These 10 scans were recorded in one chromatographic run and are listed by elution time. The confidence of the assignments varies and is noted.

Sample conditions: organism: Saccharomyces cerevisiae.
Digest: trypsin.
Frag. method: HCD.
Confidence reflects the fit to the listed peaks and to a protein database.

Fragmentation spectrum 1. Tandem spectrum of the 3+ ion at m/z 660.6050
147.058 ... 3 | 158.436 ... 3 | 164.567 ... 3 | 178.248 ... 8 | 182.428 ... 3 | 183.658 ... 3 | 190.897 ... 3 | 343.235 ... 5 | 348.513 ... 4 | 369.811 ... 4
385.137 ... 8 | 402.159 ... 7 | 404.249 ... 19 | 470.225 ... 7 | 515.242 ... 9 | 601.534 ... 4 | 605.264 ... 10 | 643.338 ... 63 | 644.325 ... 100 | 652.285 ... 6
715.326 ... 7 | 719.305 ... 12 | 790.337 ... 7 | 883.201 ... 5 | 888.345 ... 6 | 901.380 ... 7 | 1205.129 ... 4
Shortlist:
1. KVDADADADC[+71.0371]DANGDSNGR (confidence 90%)
Marked peaks: 605.264 = y6 | 715.326 = b7 | 719.305 = y7 | 790.337 = y8 | 888.345 = y9-NH3 | 901.380 = b9

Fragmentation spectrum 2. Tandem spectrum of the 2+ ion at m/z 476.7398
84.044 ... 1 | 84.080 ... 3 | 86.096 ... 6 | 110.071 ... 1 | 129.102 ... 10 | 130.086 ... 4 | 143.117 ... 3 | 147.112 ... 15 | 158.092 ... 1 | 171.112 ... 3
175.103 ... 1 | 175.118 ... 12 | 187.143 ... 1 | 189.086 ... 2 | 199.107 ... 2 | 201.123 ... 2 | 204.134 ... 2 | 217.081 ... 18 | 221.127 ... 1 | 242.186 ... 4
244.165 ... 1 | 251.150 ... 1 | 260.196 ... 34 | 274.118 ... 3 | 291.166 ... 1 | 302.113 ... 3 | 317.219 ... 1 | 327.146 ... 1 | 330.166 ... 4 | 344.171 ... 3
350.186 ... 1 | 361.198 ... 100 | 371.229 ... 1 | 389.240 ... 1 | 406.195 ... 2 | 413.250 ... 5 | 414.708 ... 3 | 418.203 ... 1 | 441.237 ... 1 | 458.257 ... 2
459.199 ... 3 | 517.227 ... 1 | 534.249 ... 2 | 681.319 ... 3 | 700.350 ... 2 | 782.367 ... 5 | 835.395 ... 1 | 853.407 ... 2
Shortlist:
1. VATFQDGSK (confidence 99%)
Marked peaks: 84.044 = imm Q-NH3 | 84.080 = imm K-NH3 | 129.102 = y1-H2O | 130.086 = y1-NH3 | 143.117 = a2 | 147.112 = y1 | 171.112 = b2 | 244.165 = a3 | 291.166 = y3 | 406.195 = y4 | 418.203 = y8-H2O++ | 517.227 = y5-NH3 | 534.249 = y5 | 681.319 = y6 | 782.367 = y7 | 835.395 = y8-H2O | 853.407 = y8

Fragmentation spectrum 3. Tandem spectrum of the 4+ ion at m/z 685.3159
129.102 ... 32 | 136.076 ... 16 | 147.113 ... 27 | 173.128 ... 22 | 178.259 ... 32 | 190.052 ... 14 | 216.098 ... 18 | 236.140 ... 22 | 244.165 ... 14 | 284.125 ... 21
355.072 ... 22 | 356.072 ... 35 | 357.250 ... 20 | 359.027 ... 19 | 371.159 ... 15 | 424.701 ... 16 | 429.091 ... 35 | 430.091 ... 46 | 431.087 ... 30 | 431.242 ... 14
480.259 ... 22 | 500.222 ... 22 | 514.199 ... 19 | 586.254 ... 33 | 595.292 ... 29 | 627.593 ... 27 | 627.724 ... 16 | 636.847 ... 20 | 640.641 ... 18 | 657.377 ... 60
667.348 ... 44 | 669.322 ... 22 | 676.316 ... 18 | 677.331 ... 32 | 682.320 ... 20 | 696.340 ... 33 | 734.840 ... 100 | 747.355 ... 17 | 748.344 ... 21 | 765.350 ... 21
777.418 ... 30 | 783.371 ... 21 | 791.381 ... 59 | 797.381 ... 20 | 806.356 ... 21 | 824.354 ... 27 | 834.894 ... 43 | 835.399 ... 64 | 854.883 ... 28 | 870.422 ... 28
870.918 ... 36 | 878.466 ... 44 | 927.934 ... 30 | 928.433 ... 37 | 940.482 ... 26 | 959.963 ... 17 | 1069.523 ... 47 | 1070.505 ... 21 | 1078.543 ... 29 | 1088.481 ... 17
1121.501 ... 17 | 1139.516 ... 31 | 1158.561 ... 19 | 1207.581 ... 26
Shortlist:
1. SAHLADTSTDASISC[+71.0371]EEATSSQEAKK (confidence 90%)
Marked peaks: 129.102 = y1-H2O | 147.113 = y1 | 480.259 = b5 | 500.222 = b10++ | 595.292 = b6 | 682.320 = y12-H2O++ | 696.340 = b7 | 734.840 = y13++ | 765.350 = b8-H2O | 777.418 = y7 | 783.371 = b8 | 791.381 = y14++ | 834.894 = y15++ | 835.399 = y15++ iso1 | 870.422 = y16++ | 870.918 = y16++ iso1 | 878.466 = y8 | 927.934 = y17++ | 928.433 = y17++ iso1 | 1070.505 = b11 | 1078.543 = y10 | 1121.501 = y21-NH3++ | 1139.516 = b12-H2O | 1207.581 = y11

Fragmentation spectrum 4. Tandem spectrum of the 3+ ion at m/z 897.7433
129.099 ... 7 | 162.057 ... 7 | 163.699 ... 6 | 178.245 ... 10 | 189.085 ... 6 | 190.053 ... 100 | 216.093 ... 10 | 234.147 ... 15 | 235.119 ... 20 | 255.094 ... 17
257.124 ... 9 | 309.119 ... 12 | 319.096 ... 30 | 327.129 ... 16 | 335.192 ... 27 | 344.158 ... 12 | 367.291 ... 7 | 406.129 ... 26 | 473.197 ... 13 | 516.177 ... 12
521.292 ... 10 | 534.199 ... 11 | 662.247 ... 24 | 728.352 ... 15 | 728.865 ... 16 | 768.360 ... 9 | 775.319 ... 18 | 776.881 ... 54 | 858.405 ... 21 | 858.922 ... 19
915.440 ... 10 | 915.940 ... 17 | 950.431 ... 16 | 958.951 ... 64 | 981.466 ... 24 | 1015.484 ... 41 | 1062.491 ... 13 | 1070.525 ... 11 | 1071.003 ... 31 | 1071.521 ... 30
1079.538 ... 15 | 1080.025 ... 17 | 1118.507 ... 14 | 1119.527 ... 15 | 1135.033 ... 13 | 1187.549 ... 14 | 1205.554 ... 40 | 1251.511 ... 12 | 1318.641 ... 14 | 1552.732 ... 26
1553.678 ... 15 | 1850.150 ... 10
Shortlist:
1. [+42.0106]-M[+15.9949]ESQQLSNYPHISHGSAC[+71.0371]ASVTSK (confidence 90%)
Marked peaks: 162.057 = a1 | 189.085 = int. TS | 190.053 = b1 | 234.147 = y2 | 235.119 = int. PH | 257.124 = int. QQ | 319.096 = b2 | 335.192 = y3 | 344.158 = int. SQQ | 406.129 = b3 | 473.197 = int. ESQQ | 516.177 = b4-H2O | 521.292 = y5 | 662.247 = b5 | 728.352 = y14++ | 768.360 = y15-NH3++ | 775.319 = b6 | 776.881 = y15++ | 858.405 = y16++ | 915.440 = y17++ | 915.940 = y17++ iso1 | 950.431 = y18-NH3++ | 958.951 = y18++ | 981.466 = y10 | 1015.484 = y19++ | 1070.525 = y20-H2O++ | 1071.003 = y20-NH3++ | 1079.538 = y20++ | 1118.507 = y11 | 1135.033 = y21-NH3++ | 1187.549 = y12-H2O | 1205.554 = y12 | 1318.641 = y13 | 1552.732 = y15

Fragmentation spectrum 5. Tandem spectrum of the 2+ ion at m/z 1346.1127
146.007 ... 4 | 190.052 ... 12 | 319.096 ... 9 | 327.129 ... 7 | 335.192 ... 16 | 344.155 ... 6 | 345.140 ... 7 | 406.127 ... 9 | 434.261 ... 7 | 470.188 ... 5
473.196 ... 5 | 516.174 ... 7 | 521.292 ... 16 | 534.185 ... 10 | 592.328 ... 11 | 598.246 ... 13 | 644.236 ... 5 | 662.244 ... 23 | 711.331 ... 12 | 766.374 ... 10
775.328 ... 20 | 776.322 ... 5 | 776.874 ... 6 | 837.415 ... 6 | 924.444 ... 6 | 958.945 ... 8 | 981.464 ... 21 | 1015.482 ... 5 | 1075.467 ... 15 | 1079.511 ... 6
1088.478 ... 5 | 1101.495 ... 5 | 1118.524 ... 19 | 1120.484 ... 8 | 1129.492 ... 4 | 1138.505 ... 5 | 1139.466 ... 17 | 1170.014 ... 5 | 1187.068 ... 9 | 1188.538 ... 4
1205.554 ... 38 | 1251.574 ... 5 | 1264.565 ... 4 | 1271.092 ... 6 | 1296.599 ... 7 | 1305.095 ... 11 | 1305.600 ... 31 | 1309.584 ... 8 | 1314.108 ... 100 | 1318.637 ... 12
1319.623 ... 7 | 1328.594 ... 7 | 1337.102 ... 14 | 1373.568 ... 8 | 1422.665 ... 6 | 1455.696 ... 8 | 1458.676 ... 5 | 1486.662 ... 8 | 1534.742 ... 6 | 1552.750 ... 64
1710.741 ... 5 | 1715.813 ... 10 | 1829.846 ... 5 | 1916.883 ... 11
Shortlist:
1. [+42.0106]-M[+15.9949]ESQQLSNYPHISHGSAC[+71.0371]ASVTSK (confidence 90%)
Marked peaks: 190.052 = b1 | 319.096 = b2 | 327.129 = int. ESQ-H2O | 335.192 = y3 | 344.155 = int. SQQ | 345.140 = int. ESQ | 406.127 = b3 | 434.261 = y4 | 470.188 = b4-CH4SO | 473.196 = int. ESQQ | 516.174 = b4-H2O | 521.292 = y5 | 534.185 = b4 | 592.328 = y6 | 598.246 = b5-CH4SO | 644.236 = b5-H2O | 662.244 = b5 | 711.331 = b6-CH4SO | 766.374 = y7 | 775.328 = b6 | 776.874 = y15++ | 837.415 = y8 | 924.444 = y9 | 958.945 = y18++ | 981.464 = y10 | 1015.482 = y19++ | 1075.467 = b9-CH4SO | 1079.511 = y20++ | 1101.495 = y11-NH3 | 1118.524 = y11 | 1120.484 = b20-H2O++ | 1129.492 = b20++ | 1139.466 = b9 | 1170.014 = b21-H2O++ | 1187.068 = y22++ | 1188.538 = y12-NH3 | 1205.554 = y12 | 1251.574 = y23++ | 1309.584 = b11-CH4SO | 1314.108 = p-CH4SO++ | 1318.637 = y13 | 1337.102 = p-H2O++ | 1373.568 = b11 | 1422.665 = b12-CH4SO | 1455.696 = y14 | 1486.662 = b12 | 1534.742 = y15-H2O | 1552.750 = y15 | 1710.741 = b14 | 1715.813 = y16 | 1829.846 = y17 | 1916.883 = y18

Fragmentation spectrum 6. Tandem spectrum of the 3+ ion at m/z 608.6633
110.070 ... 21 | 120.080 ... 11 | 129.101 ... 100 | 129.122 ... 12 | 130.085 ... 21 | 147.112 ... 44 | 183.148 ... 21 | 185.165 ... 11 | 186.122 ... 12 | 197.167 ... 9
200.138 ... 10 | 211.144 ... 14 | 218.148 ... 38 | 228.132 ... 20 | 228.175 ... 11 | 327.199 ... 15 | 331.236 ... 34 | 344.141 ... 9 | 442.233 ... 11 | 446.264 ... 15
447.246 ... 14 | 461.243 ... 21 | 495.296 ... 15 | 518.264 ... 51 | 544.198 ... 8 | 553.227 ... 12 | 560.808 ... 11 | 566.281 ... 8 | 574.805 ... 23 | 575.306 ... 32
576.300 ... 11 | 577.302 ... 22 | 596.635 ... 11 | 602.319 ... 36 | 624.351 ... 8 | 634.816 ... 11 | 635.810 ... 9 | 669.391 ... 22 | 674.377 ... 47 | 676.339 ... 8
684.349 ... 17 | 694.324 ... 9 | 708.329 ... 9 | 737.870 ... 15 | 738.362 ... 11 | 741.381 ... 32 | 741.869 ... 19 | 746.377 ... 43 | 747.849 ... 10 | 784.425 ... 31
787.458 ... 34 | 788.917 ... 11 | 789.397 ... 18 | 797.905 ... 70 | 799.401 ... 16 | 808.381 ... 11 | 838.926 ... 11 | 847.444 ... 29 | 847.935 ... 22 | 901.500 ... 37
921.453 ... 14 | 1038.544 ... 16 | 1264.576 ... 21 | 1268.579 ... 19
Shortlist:
1. KTIHVMPDTPEIMLAK (confidence 55%)
2. none of these (confidence 45%)
Marked peaks: 110.070 = imm H | 129.101 = y1-H2O | 130.085 = y1-NH3 | 147.112 = y1 | 200.138 = y2-H2O | 218.148 = y2 | 331.236 = y3 | 738.362 = b13-H2O++ | 741.381 = y13++ | 784.425 = y7-NH3 | 788.917 = y14-H2O++ | 789.397 = y14-NH3++ | 797.905 = y14++

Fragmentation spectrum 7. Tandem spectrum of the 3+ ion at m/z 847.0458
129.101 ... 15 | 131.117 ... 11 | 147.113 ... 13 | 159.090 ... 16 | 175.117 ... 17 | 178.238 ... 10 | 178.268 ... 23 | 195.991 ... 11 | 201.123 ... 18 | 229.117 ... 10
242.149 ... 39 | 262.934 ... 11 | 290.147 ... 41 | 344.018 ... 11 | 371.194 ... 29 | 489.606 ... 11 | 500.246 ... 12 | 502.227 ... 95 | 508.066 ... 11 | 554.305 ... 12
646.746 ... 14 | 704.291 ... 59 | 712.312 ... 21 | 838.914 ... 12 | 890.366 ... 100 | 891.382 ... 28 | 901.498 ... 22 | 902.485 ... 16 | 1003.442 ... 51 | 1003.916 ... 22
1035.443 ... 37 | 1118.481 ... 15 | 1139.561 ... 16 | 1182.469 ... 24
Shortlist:
1. IQEVPHEGPM[+15.9949]C[+71.0371]DLLWSDPDDR (confidence 75%)
2. LQEVPHEGPM[+15.9949]C[+71.0371]DLLWSDPDDR (confidence 15%)
I/L variants: identical fragment masses.
Marked peaks for the first candidate: 159.090 = imm W | 175.117 = y1 | 201.123 = int. EV-CO | 229.117 = int. EV | 242.149 = b2 | 290.147 = y2 | 371.194 = b3 | 502.227 = y4 | 704.291 = y6 | 712.312 = b12++ | 890.366 = y7 | 1003.442 = y8 | 1035.443 = y17++

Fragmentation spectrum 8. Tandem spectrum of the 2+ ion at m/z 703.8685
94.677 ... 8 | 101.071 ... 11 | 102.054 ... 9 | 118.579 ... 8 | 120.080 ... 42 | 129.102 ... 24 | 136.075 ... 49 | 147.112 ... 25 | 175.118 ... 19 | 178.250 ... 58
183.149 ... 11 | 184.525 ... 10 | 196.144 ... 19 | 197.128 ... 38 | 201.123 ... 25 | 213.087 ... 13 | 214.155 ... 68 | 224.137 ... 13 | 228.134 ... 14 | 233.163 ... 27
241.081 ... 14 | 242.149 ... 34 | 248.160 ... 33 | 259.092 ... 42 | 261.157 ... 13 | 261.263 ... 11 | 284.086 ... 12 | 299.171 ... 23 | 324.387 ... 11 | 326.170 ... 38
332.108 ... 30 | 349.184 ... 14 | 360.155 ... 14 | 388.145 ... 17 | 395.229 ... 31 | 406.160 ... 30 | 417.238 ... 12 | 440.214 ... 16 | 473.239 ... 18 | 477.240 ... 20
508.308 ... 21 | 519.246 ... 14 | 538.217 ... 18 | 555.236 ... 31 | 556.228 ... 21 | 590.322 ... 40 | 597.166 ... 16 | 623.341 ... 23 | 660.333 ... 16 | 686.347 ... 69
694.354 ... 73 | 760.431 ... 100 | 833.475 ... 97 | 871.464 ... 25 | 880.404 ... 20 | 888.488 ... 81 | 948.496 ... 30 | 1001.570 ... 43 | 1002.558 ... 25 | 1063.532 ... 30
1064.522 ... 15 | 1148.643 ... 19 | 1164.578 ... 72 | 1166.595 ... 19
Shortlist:
1. EEFLQGLLQSSR (confidence 99%)
Marked peaks: 101.071 = imm Q | 102.054 = a1 | 120.080 = imm F | 175.118 = y1 | 241.081 = b2-H2O | 259.092 = b2 | 299.171 = int. LQG | 349.184 = y3 | 388.145 = b3-H2O | 406.160 = b3 | 477.240 = y4 | 519.246 = b4 | 590.322 = y5 | 760.431 = y7 | 871.464 = y8-NH3 | 888.488 = y8 | 1001.570 = y9 | 1148.643 = y10

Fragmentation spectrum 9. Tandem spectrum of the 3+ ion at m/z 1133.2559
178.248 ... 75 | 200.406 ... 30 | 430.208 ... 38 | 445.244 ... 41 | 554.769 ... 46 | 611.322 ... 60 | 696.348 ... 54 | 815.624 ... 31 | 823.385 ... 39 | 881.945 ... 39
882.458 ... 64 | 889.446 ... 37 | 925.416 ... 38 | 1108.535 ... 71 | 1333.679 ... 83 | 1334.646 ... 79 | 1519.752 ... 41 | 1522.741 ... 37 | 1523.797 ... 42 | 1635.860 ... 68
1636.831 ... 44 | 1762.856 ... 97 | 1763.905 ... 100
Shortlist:
1. SASQHAGLAGLDISTLLPFGQPVIVNDHNPNSK (confidence 60%)
2. none of these (confidence 40%)
Marked peaks: 430.208 = int. PFGQ | 445.244 = y4 | 554.769 = b12++ | 611.322 = b13++ | 696.348 = y6 | 881.945 = y16++ | 925.416 = y8 | 1108.535 = b12 | 1333.679 = y12 | 1635.860 = b17 | 1762.856 = y16

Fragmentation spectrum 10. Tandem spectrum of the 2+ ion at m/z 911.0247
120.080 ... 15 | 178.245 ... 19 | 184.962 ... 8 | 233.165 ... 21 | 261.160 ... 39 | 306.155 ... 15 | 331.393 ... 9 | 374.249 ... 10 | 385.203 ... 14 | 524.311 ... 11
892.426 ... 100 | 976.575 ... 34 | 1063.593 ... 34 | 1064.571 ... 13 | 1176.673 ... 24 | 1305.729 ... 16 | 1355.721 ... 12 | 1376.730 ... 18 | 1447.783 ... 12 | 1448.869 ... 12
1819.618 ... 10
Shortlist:
1. FLLAAELSPELITYIK (confidence 90%)
Marked peaks: 120.080 = imm F | 233.165 = a2 | 261.160 = b2 | 374.249 = b3 | 524.311 = y4 | 976.575 = y8 | 1063.593 = y9 | 1176.673 = y10 | 1305.729 = y11 | 1447.783 = y13